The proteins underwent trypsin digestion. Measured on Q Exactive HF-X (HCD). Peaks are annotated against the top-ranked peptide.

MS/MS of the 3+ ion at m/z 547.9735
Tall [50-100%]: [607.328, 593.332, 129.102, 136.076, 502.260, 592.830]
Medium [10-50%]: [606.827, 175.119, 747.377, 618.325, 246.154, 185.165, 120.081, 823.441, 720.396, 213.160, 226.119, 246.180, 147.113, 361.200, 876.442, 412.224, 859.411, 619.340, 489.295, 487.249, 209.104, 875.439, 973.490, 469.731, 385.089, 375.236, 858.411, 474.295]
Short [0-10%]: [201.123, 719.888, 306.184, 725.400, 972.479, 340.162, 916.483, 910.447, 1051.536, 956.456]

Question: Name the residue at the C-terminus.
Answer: Arginine, written R.

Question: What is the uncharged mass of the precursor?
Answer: 1640.899 Da. Working: subtract the proton mass 1.00728 from the m/z, then multiply by 3.

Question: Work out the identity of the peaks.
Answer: 175.119 is y1; 375.236 is y3; 306.184 is y5(2+); 823.441 is y7; 412.224 is y7(2+); 213.160 is b2; 720.396 is b7; 725.400 is b14-H2O(2+); 185.165 is a2

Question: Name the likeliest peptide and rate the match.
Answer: IVAHAVEVPDVHTVR [very strong, 99%]

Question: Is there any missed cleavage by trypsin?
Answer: Zero missed sites.

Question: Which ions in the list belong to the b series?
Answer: b2 and b7.

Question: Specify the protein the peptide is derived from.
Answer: Sororin (Cdca5, Q9CPY3), residues 62 to 76.

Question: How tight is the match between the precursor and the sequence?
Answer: The m/z should be 547.9739 in theory, so the error is -0.7 ppm.